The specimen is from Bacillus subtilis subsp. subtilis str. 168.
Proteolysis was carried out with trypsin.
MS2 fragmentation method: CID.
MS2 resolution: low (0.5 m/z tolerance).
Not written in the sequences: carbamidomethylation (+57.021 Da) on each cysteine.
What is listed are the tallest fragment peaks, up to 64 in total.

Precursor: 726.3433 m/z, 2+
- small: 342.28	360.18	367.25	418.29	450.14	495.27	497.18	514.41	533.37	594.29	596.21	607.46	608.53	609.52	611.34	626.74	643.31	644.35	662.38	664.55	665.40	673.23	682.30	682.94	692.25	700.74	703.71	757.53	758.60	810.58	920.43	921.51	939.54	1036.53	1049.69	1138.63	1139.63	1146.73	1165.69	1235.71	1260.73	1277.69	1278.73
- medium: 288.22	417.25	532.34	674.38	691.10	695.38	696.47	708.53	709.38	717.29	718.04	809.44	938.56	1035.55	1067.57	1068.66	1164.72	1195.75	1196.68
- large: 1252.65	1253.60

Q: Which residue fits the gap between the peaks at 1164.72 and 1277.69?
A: The residue matching the gap of 112.97 is leucine or isoleucine (L/I), residue mass 113.08.

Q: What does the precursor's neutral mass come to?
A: Multiplying (m/z − 1.00728) by 2 gives a neutral mass of 1450.672 Da.

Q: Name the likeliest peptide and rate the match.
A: AKGGAEENYDELR
Confidence: 0.99

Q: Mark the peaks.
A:
288.22: y2
367.25: b5-H2O
417.25: y3
418.29: y3 M+1
514.41: b6
532.34: y4
533.37: y4 M+1
643.31: b7
691.10: y12^2
695.38: y5
717.29: prec-H2O^2
757.53: b8
758.60: b8 M+1
809.44: y6
810.58: y6 M+1
938.56: y7
939.54: y7 M+1
1035.55: b10
1036.53: b10 M+1
1067.57: y8
1068.66: y8 M+1
1138.63: y9
1139.63: y9 M+1
1164.72: b11
1165.69: b11 M+1
1195.75: y10
1235.71: y11-NH3
1252.65: y11
1253.60: y11 M+1
1260.73: b12-NH3
1277.69: b12
1278.73: b12 M+1

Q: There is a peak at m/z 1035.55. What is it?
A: For m/z 1035.55, the assignment is b10: the first 10 residues (AKGGAEENYD), charge 1+.